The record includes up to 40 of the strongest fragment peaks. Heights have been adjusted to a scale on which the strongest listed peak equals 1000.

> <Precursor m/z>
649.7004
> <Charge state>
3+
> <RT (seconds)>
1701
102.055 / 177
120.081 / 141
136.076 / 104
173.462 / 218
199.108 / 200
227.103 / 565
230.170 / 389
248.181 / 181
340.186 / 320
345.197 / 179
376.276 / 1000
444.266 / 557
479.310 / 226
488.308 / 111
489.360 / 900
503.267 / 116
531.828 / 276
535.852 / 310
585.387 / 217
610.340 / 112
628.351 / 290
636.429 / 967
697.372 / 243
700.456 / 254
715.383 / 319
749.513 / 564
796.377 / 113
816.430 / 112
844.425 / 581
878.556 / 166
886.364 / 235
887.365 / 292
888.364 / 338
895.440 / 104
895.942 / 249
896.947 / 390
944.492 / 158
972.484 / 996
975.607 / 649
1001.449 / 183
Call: (+229.16)-DVPSSEQPELFLK(+229.16), 0.99
Mods: a TMT 6/10/11-plex tag on the N-terminus and a TMT 6/10/11-plex tag on K13
Chemical formula: C83[13C]8H145N17[15N]2O27
Cleavages seen: 11 of 12
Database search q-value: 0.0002
Source protein: Serine/threonine-protein phosphatase 2A 56 kDa regulatory subunit epsilon isoform (PPP2R5E, Q16537)
Species: Homo sapiens
Order taken from the database: P3-S4
Fragment ions:
- 376.276: y1
- 972.484: b7
- 636.429: y3
- 489.360: y2
- 975.607: y6
- 844.425: b6
- 227.103: internal-PE
- 749.513: y4
- 444.266: b2
- 230.170: whole tag
- 340.186: internal-PEL
- 715.383: b5
- 628.351: b4
- 697.372: b5-H2O
- 199.108: internal-PE-CO
- 345.197: b1
- 102.055: Imm-E
- 878.556: y5
- 944.492: a7
- 120.081: Imm-F
- 816.430: a6
- 610.340: b4-H2O
- 488.308: y6++

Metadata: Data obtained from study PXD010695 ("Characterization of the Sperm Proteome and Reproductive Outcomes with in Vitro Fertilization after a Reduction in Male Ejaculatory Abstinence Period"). Sample species: Homo sapiens. Conditions of this sample: material: sperm from semen; clinical group: normal. The proteins had been digested by trypsin. MS instrument: Orbitrap Fusion | fragmentation: HCD.